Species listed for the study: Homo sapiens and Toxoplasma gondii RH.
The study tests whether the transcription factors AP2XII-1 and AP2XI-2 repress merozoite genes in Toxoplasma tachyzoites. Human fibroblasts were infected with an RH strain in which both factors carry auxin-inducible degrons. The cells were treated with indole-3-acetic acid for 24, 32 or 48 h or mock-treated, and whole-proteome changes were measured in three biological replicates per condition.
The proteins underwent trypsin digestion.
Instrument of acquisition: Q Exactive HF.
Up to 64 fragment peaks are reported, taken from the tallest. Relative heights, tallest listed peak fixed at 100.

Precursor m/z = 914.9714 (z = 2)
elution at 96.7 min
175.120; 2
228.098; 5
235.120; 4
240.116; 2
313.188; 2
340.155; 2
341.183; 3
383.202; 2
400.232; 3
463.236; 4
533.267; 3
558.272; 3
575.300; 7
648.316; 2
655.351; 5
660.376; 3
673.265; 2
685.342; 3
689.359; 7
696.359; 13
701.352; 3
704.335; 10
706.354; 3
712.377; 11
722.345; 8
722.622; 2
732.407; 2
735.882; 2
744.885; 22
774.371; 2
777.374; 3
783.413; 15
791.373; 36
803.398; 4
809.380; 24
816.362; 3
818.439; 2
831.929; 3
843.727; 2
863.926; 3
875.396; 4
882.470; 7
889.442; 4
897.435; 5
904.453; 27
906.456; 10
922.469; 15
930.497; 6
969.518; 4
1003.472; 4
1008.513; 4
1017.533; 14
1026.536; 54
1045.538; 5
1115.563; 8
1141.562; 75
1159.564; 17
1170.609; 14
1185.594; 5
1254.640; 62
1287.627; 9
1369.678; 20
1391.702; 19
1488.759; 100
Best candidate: [Acetyl]-ANLPHLDGSVAGPSAPAGR
Estimated confidence: confident
Monoisotopic mass: 1827.9228 Da | Matched intensity: 61% | Cleavages seen: 13 of 18 | Organism: Toxoplasma gondii | Neutral mass: 1827.928 Da
Identified fragments:
175.120,y_1
400.232,y_4
655.351,y_7
712.377,y_8
783.413,y_9
882.470,y_10
969.518,y_11
1026.536,y_12
1141.562,y_13
1254.640,y_14
1391.702,y_15
696.359,y_15++
1488.759,y_16
744.885,y_16++
228.098,b_2
341.183,b_3
575.300,b_5
803.398,b_7
383.202,y_4-NH3
1008.513,y_12-H2O
735.882,y_16-H2O++
558.272,b_5-NH3
706.354,b_15-H2O++
313.188,a_3
906.456,precursor-NH3++
235.120,int PH
Likely co-fragmented peptide: EIDALQNDLQGVQTER/2 at m/z 914.96, with y_4 533.267, y_6 689.359, y_8 930.497, y_11 1287.627